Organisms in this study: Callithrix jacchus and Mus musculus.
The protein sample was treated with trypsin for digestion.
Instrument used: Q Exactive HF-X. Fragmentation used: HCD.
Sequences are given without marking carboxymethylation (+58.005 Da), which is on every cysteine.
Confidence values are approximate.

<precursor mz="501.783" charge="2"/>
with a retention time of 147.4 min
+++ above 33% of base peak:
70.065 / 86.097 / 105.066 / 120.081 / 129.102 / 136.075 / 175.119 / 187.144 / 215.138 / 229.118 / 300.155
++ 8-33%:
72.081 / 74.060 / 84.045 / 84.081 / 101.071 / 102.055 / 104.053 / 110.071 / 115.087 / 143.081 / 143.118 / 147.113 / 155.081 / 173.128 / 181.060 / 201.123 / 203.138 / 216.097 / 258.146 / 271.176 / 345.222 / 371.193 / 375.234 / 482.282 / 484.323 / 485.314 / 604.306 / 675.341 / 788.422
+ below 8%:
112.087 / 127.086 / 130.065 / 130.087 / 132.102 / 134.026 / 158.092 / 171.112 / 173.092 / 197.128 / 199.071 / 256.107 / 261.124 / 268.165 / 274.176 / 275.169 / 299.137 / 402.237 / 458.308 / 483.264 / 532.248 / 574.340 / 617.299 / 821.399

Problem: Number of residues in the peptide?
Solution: 9 residues in total.

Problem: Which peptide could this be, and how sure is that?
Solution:
* TLLANDSLR (firm)

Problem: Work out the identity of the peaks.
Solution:
* 175.119 = y1 +R
* 375.234 = y3 +SL
* 604.306 = y5 +ND
* 675.341 = y6 +A
* 788.422 = y7 +L
* 215.138 = b2 +TL
* 158.092 = y1-17
* 271.176 = y2-17
* 197.128 = b2-18
* 74.060 = a1
* 187.144 = a2
* 86.097 = imm. L/I
* 112.087 = imm. R-17

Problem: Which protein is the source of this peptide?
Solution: Ribonuclease inhibitor (RNH1, F7HNE6, Callithrix jacchus), residues 392 to 400; the same sequence is also encoded elsewhere (other genes: 1).

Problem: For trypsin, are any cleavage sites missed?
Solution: None present.